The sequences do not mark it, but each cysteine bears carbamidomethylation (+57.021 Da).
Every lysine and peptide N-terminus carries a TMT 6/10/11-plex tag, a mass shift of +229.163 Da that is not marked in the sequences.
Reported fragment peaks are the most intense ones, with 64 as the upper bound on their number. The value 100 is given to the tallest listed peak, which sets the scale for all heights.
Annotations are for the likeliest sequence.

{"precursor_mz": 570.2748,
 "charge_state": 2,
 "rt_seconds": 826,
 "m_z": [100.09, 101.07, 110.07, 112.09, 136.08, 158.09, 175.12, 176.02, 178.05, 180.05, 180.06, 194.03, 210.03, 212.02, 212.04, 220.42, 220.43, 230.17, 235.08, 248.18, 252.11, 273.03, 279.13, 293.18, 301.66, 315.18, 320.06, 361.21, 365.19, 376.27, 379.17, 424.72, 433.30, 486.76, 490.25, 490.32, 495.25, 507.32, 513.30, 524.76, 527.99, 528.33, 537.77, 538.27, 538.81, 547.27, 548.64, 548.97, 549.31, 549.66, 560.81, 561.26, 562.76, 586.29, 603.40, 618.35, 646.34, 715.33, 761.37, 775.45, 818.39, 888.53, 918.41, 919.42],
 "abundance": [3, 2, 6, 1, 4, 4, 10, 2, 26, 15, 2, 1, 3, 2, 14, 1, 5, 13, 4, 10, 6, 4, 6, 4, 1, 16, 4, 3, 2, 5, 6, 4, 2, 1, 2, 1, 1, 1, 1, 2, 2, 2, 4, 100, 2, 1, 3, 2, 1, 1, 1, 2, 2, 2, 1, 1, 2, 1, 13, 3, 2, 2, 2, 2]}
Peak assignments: 175.12 [y(1) +R], 379.17 [y(3) +GM(+15.99)], 361.21 [b(1) +M], 490.25 [b(2) +E], 547.27 [b(3) +G], 646.34 [b(4) +V], 761.37 [b(5) +D], 818.39 [b(6) +G], 158.09 [y(1)-NH3], 315.18 [y(3)-CH4SO], 586.29 [y(6)-CH4SO], 715.33 [y(7)-CH4SO], 618.35 [a(4)], 538.27 [parent-CH4SO 2+], 561.26 [parent-H2O 2+], 112.09 [R-NH3 immonium], 230.17 [whole tag]
Top hit: MEGVDGM(+15.99)R (confidence 0.90)
Formula: C42[13C]4H79N12[15N]O16S2 | Calculated monoisotopic mass: 1138.5314 Da | Precursor mass error: +3.2 ppm | Matched intensity: 50% | Organism: Oceanidesulfovibrio marinus | Measured neutral mass: 1138.535 Da | Residues whose order the peaks leave open: none

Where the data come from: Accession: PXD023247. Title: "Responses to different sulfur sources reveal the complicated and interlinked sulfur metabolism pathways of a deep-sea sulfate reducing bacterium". Sampled organism(s): Oceanidesulfovibrio marinus. Conditions of this sample: run type: fraction series; strain: CS1; material: cells. The peptides result from digestion with trypsin. Instrument: Q Exactive Plus, HCD.